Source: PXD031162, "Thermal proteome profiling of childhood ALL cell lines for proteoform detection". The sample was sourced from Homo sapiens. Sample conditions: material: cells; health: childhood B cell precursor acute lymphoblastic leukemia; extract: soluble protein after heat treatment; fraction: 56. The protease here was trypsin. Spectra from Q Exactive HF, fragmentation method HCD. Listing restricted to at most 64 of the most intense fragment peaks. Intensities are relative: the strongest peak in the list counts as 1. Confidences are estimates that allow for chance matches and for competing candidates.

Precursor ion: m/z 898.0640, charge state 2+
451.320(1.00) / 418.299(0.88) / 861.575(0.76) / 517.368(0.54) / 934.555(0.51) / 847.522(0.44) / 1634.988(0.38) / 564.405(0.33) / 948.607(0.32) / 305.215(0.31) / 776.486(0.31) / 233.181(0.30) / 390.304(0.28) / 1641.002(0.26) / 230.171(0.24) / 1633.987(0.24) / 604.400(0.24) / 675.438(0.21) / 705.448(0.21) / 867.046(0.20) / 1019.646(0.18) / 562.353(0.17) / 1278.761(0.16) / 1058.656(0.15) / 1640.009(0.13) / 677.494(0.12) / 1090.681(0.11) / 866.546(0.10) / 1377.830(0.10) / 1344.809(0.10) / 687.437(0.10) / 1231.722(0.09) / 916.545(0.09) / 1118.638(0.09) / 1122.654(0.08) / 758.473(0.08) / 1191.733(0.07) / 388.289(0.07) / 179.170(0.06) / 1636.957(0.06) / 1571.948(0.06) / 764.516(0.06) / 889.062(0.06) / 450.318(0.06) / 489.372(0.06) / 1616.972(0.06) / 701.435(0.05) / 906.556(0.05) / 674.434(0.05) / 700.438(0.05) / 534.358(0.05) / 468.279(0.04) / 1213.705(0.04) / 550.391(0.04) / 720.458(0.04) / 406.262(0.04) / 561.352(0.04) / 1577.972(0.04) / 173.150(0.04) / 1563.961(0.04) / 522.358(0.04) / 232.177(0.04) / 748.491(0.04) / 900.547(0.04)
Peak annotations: {"451.320": "y1 +K[TMTpro]", "564.405": "y2 +I", "677.494": "y3 +L", "764.516": "y4 +S", "861.575": "y5 +P", "948.607": "y6 +S", "1019.646": "y7 +A", "1090.681": "y8 +A", "1191.733": "y9 +T", "1278.761": "y10 +S", "1377.830": "y11 +V", "418.299": "b1 +[TMTpro]-L", "517.368": "b2 +V", "604.400": "b3 +S", "705.448": "b4 +T", "776.486": "b5 +A", "847.522": "b6 +A", "934.555": "b7 +S", "1118.638": "b9 +PS", "1231.722": "b10 +L", "1344.809": "b11 +I", "687.437": "b4-H2O", "758.473": "b5-H2O", "916.545": "b7-H2O", "1213.705": "b10-H2O", "390.304": "a1", "489.372": "a2", "748.491": "a5", "906.556": "a7", "889.062": "p-H2O^2", "305.215": "intact tag"}
Leading candidate: [TMTpro]-LVSTAASPSLIK[TMTpro] (prob. 0.99)
Modified residues: a TMTpro tag on the N-terminus and a TMTpro tag on K12 | Mass error: +1.3 ppm | Cleavages seen: 11 of 11 | Protein match: Lamina-associated polypeptide 2, isoform alpha (TMPO, P42166) | Location: 304-315 | Protein's organism: Homo sapiens | Measured neutral mass: 1794.113 Da | Order not fixed by the main ion series: none